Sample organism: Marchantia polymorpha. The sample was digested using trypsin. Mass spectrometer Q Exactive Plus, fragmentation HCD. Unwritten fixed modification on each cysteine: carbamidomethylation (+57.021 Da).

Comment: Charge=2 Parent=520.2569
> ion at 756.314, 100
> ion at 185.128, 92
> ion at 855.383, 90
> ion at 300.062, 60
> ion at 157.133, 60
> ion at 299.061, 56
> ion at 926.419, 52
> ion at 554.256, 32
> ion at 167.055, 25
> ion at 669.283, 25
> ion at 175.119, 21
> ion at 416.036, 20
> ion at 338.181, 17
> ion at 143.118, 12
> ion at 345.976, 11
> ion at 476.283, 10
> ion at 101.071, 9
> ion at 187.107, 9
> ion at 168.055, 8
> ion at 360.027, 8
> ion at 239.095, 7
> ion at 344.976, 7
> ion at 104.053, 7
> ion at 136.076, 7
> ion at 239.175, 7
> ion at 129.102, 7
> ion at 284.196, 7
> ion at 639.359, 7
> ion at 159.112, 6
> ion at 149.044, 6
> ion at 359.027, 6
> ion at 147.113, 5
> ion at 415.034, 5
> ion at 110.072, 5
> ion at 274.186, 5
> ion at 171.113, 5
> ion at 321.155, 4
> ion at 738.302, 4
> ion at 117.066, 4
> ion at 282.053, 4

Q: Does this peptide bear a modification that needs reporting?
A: No, there is none to report.

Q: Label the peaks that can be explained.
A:
175.119  y1+
338.181  y2+
554.256  y4+
669.283  y5+
756.314  y6+
855.383  y7+
926.419  y8+
185.128  b2+
284.196  b3+
321.155  y2-NH3+
738.302  y6-H2O+
157.133  a2+
143.118  internal AV-CO
159.112  internal VS-CO
171.113  internal AV
187.107  internal VS
136.076  immonium Y

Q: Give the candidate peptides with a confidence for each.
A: IAVSDSEYR
ID confidence: 99%

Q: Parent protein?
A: Ubiquitin-activating enzyme E1 C-terminal domain-containing protein (AXG93_2036s1040, A0A176VYH8), residues 845 to 853.

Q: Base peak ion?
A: m/z 756.314 is y6+: the last 6 residues (SDSEYR), charge 1+.

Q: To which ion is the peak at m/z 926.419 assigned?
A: What appears at m/z 926.419 is y8+, namely the last 8 residues (AVSDSEYR), charge 1+.

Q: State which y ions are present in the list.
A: y1, y2, y4, y5, y6, y7 and y8.